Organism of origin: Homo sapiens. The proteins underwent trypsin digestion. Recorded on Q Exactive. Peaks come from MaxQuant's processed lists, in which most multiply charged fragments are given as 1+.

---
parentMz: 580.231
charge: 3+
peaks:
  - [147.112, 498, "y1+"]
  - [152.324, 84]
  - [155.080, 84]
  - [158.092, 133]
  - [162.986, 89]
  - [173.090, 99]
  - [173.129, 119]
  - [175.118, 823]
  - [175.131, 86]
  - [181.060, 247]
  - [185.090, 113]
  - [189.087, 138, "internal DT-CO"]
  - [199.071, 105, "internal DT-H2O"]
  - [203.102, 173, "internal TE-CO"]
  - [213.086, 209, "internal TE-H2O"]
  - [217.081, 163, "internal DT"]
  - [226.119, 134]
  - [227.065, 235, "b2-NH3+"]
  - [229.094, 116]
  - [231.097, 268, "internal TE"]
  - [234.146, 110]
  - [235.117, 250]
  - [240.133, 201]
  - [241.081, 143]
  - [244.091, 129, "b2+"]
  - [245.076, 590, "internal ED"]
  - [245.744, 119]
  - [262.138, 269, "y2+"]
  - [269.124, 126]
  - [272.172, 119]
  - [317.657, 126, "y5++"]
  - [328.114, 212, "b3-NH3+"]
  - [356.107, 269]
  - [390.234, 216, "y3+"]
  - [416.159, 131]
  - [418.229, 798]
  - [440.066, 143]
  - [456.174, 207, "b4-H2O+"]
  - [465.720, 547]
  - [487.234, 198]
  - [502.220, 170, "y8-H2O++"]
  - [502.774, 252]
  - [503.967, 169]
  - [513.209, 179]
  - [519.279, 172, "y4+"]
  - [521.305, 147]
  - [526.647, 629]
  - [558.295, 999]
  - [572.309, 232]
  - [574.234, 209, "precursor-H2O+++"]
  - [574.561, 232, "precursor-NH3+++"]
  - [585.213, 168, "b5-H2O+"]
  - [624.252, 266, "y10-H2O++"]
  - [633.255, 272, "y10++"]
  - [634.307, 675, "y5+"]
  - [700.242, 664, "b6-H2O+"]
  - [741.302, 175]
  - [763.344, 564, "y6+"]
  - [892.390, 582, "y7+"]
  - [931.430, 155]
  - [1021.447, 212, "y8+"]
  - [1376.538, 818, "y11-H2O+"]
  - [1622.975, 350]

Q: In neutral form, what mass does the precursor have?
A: First m/z − 1.00728, then × 3: 1737.671 Da.

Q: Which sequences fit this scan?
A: QDTEEDEEEDEKDK - confident, 99%